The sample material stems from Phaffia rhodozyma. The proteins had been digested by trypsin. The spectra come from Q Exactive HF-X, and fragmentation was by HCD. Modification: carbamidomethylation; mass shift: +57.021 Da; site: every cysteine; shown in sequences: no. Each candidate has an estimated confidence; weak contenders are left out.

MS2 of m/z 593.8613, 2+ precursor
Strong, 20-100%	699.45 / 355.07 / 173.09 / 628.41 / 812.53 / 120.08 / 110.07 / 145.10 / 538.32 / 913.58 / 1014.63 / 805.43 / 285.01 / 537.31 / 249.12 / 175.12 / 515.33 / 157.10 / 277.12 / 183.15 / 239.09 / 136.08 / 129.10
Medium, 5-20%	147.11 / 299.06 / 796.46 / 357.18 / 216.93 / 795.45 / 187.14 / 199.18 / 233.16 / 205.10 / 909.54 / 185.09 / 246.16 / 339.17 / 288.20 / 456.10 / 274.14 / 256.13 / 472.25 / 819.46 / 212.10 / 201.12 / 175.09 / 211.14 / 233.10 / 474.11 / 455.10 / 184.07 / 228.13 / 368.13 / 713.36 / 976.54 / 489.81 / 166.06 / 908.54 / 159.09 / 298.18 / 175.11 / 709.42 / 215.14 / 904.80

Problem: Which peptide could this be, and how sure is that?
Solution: TATTLALQVIR
Certainty: 0.99

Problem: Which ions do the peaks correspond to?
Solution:
- 175.12: y1
- 288.20: y2
- 515.33: y4
- 628.41: y5
- 699.45: y6
- 812.53: y7
- 913.58: y8
- 1014.63: y9
- 173.09: b2
- 274.14: b3
- 256.13: b3-H2O
- 357.18: b4-H2O
- 145.10: a2

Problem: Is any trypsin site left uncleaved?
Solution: None.

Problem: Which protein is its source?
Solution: Uncharacterized conserved protein (A0A0F7SKS3), residues 1541 to 1551.